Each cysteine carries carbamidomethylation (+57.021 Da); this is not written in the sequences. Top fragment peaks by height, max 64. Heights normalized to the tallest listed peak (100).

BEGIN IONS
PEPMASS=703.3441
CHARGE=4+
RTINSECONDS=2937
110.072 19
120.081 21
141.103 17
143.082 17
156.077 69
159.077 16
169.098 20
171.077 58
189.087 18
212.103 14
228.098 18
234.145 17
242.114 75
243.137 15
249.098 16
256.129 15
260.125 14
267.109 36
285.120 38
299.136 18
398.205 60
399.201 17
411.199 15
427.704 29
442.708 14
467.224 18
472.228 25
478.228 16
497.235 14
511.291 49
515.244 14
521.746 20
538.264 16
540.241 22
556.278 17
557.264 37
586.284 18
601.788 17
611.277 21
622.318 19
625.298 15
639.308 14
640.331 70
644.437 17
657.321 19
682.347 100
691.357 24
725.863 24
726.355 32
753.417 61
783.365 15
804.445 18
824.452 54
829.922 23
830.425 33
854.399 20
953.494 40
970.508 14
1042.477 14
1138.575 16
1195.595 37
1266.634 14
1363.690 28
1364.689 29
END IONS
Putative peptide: STAPSAAASASASAAASSPAGGGAEALELLEH, 99%
Modifications: none | Chemical formula: C116H188N34O47 | Calculated monoisotopic mass: 2809.3366 Da | Matched intensity: 65% | Source protein: Transcription intermediary factor 1-beta (TRIM28, Q13263) | Residues: 33-64 | Neutral mass: 2809.347 Da
Fragment annotation: H immonium 110.072; int AP-CO 141.103; int AA 143.082; y1 156.077; int SA 159.077; int AP 169.098; b2-H2O 171.077; b2 189.087; b3-H2O 242.114; int APS 256.129; b3 260.125; y2-H2O 267.109; y2 285.120; y3 398.205; int PAGGGA 411.199; b6-H2O 497.235; y4 511.291; b6 515.244; b7 586.284; y5-H2O 622.318; b8-H2O 639.308; y5 640.331; b8 657.321; y14++ 682.347; y15++ 725.863; y6 753.417; y7 824.452; y8 953.494; b13-H2O 1042.477; y11 1138.575; y12 1195.595; y13 1266.634; y14 1363.690; y14 isotope 1364.689

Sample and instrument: The analysed material came from Homo sapiens. Note that fragmentation was by HCD.